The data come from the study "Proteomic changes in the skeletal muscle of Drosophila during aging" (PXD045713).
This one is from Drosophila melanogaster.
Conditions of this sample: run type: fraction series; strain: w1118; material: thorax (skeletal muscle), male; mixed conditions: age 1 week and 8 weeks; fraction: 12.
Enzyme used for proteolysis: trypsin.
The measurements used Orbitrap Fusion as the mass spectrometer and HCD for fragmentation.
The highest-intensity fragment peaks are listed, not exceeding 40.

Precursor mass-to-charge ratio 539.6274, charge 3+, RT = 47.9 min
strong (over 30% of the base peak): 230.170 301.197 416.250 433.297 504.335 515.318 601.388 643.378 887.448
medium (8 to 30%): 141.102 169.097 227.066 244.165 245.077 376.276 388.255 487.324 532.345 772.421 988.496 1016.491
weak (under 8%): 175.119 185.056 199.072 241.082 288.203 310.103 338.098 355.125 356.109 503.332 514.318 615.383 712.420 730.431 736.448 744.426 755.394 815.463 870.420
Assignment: (+229.16)-WVQEDEPAGK(+229.16)
Certainty: high
Modified residues: a TMT 6/10/11-plex tag on the N-terminus and a TMT 6/10/11-plex tag on K10
Elemental formula: C67[13C]8H115N15[15N]2O22
Theoretical neutral mass: 1615.8612 Da
Mass error: -0.5 ppm
Intensity explained: 91%
Cleavages seen: 9 of 9
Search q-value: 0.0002
Protein: Ubiquitin carboxyl-terminal hydrolase (Uch-L5, Q9XZ61)
Location: 58-67
Identified fragments: y3 (504.34), y2 (433.30), y4 (601.39), b5 (887.45), b2 (515.32), b1 (416.25), b3 (643.38), y4++ (301.20), cleaved tag (230.17), b6 (1016.49), internal-PA-CO (141.10), b4 (772.42), y1 (376.28), a6 (988.50), internal-ED (245.08), internal-PA (169.10), a1 (388.26), internal-ED-H2O (227.07), a2 (487.32), y5-H2O (712.42), a3 (615.38), a4 (744.43), b4-NH3 (755.39), b5-NH3 (870.42), y5 (730.43)